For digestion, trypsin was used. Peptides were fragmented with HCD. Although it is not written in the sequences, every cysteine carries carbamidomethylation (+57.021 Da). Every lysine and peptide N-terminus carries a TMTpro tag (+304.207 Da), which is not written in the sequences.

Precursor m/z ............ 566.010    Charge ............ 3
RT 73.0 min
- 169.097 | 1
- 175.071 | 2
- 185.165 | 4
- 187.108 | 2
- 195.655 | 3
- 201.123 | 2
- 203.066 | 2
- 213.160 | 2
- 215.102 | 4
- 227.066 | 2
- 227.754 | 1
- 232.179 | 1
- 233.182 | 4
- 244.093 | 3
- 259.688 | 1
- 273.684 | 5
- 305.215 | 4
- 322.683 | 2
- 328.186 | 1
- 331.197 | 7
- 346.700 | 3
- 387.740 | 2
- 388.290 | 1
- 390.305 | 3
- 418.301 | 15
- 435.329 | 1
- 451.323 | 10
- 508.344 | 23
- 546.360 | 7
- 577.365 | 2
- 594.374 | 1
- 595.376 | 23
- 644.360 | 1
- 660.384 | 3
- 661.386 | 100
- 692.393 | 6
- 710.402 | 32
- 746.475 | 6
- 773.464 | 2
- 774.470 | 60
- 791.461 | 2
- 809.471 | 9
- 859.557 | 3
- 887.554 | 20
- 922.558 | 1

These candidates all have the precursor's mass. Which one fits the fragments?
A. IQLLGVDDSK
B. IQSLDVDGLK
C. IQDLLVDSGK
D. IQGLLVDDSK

Answer: C
The b and y ion matches total 3 for A, 4 for B, 11 for C and 3 for D.

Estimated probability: 0.99
Interpreted peaks:
661.386	b3
774.470	b4
710.402	y4
508.344	y2
595.376	y3
887.554	b5
418.301	b1
451.323	y1
809.471	y5
546.360	b2
746.475	a4
692.393	y4-H2O
305.215	whole tag
185.165	int(LV-CO)
215.102	int(VD)
390.305	a1
859.557	a5
244.093	int(QD)
346.700	y4-H2O 2+
791.461	y5-H2O
187.108	int(VD-CO)
175.071	int(DS-CO)
203.066	int(DS)
213.160	int(LV)
577.365	y3-H2O
328.186	int(LVD)
922.558	y6
644.360	b3-NH3